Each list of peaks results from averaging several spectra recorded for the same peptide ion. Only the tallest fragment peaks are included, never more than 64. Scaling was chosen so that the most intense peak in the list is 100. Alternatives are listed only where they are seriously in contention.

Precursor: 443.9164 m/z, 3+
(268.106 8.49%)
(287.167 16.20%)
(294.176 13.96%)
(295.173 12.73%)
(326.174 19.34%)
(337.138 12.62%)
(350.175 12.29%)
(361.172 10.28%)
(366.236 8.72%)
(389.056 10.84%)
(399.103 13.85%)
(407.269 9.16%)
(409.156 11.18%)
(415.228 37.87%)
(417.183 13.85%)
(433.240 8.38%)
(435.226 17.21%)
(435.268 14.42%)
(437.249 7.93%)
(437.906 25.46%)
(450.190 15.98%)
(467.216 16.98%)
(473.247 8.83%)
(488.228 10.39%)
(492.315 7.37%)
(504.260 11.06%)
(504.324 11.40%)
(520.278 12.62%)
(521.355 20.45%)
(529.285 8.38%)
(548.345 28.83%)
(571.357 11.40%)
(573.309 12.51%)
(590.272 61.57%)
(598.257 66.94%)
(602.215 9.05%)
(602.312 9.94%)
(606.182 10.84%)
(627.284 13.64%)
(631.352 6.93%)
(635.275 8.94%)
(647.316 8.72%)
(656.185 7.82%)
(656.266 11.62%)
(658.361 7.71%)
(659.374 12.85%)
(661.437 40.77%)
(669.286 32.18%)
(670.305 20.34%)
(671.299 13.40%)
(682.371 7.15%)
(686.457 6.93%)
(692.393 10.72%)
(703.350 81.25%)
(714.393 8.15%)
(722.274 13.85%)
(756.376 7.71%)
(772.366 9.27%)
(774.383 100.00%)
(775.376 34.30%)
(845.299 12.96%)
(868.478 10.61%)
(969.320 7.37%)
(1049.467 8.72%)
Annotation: 467.216: y3 | 598.257: y4 | 669.286: y5 | 435.268: b4 | 548.345: b5 | 661.437: b6 | 450.190: y3-17 | 407.269: a4 | 437.906: precursor-18^3
Sequence: LHLALLAMYER 99%
Mods: none
Elemental formula: C61H100N16O15S
Explained intensity: 22%
Order not fixed by the main ion series: L1-A4, Y9-R11

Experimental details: Source species: Zea mays. The experiment used CID for fragmentation.